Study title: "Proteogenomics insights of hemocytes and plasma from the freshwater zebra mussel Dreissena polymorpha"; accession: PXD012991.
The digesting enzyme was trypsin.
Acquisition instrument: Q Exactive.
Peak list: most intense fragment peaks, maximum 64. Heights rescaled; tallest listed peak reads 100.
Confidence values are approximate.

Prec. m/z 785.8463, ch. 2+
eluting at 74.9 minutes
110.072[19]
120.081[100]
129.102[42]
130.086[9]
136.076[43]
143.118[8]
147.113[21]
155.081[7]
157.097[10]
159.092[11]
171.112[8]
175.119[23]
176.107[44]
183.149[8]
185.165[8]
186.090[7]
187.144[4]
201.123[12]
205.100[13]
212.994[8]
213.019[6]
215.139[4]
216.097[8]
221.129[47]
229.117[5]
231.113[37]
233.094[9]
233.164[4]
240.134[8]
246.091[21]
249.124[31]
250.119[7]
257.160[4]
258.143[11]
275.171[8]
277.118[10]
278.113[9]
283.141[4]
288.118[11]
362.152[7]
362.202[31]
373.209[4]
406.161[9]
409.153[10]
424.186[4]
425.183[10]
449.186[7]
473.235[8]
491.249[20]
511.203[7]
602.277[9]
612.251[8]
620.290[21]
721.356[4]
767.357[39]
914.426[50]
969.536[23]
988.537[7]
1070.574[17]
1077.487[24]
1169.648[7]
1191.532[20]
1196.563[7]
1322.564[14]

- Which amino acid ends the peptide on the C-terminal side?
  Lysine (K)

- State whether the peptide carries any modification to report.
  None.

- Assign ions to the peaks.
  y1 +K: 147.113
y2 +Q: 275.171
y3 +S: 362.202
y4 +E: 491.249
y5 +E: 620.290
y6 +F: 767.357
y7 +F: 914.426
y8 +Y: 1077.487
y9 +N: 1191.532
y10 +M: 1322.564
b2 +FT: 249.124
y1-H2O: 129.102
y1-NH3: 130.086
y2-H2O: 257.160
y2-NH3: 258.143
y4-H2O: 473.235
y5-H2O: 602.277
b2-H2O: 231.113
b3-H2O: 362.152
a2: 221.129
internal-TM-CO: 205.100
internal-SQ: 216.097
internal-TM: 233.094
internal-MN: 246.091
internal-NY-CO: 250.119
internal-FE: 277.118
internal-NY: 278.113
internal-FEE: 406.161
internal-MNY: 409.153
internal-FFE: 424.186
internal-NYF: 425.183
imm F: 120.081
imm Y: 136.076

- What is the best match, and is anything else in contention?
  #1 FTMNYFFEESQK (confidence 99%)

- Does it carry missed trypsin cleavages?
  Zero missed sites.

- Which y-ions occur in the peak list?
  y1, y2, y3, y4, y5, y6, y7, y8, y9 and y10.

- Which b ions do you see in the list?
  b2.

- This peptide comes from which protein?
  C2 domain-containing protein (DPMN_004836, A0A9D4MSB7), residues 48 to 59.